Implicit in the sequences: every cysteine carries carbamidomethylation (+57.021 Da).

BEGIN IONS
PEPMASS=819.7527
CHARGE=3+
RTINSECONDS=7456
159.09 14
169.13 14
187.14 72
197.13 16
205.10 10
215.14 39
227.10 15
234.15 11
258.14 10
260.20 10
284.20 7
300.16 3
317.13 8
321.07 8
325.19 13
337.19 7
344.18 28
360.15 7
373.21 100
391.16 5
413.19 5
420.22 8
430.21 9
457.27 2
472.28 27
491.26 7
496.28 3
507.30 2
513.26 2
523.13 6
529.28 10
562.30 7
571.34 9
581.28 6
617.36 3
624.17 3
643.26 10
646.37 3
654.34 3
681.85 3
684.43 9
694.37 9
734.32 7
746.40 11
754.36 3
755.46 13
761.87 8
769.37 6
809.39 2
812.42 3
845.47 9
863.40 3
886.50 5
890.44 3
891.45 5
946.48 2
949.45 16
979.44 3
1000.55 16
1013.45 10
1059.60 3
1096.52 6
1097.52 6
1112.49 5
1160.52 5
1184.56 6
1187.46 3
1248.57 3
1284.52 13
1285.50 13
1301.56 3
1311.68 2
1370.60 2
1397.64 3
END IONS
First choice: TIEIGMYTGYNTLNMALVVPEK
Estimated probability: 99%
Mods: none; Theoretical neutral mass: 2456.2331 Da; Mass error: +1.3 ppm; Explained intensity: 54%; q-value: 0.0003; Order taken from the database: T1-I2, G5-G9, Y10-L13, P20-K22
Peak assignments:
* 187.14 = a2
* 197.13 = b2-H2O
* 215.14 = b2
* 227.10 = internal PE
* 258.14 = y2-H2O
* 284.20 = internal ALV
* 300.16 = internal EIG
* 317.13 = internal NMA
* 344.18 = b3
* 373.21 = y3
* 430.21 = internal LNMA
* 457.27 = b4
* 472.28 = y4
* 496.28 = b5-H2O
* 571.34 = y5
* 684.43 = y6
* 746.40 = y13²⁺
* 755.46 = y7
* 886.50 = y8
* 1000.55 = y9
Another precursor seems to contribute: GYPVQSIEDPFDQDDWAAWSK (3+, m/z 818.70): y2 234.15, y3 420.22, y4 491.26, y5 562.30, y7 863.40

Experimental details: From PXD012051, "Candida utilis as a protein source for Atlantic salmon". Sample from Salmo salar. Experimental condition: material: blood plasma. Digest: trypsin. Data were collected on Q Exactive.